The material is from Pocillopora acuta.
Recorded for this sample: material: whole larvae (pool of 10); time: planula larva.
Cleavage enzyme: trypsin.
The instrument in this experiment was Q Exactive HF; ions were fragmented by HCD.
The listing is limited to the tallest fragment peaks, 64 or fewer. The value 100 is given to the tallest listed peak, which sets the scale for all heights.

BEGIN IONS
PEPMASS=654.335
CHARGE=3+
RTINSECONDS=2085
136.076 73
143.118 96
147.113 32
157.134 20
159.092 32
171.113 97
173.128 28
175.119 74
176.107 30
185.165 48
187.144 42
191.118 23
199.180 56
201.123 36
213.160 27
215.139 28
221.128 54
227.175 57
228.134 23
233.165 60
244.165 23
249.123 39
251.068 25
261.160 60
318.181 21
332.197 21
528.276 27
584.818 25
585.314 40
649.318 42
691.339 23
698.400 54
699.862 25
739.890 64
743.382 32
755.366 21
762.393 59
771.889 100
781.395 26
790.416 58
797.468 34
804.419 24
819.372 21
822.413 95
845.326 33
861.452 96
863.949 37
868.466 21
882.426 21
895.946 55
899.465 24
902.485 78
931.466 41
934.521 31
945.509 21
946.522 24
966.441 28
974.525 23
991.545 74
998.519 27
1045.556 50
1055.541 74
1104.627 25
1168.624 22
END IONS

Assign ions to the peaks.
143.12 = a2, 171.11 = b2, 175.12 = y1, 318.18 = b3, 528.28 = y10^2, 584.82 = y11^2, 585.31 = y6-CH4SO, 698.40 = y7-CH4SO, 699.86 = y13^2, 739.89 = y15-CH4SO^2, 743.38 = y14^2, 762.39 = y7, 771.89 = y15^2, 790.42 = y16-CH4SO^2, 797.47 = y8-CH4SO, 822.41 = y16^2, 863.95 = y17-CH4SO^2, 895.95 = y17^2, 899.47 = y18-CH4SO^2, 931.47 = y18^2, 934.52 = y9-CH4SO, 991.55 = y10-CH4SO, 998.52 = y9, 1055.54 = y10, 1104.63 = y11-CH4SO, 1168.62 = y11

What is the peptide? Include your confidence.
- VAFTGSTEIGHVIM[Oxidation]QAAGR (firm)
Probably co-isolated: FLAIGLSDNTVR (2+), giving 261.16 = b2, 332.20 = b3, 691.34 = y6, 804.42 = y7, 974.53 = y9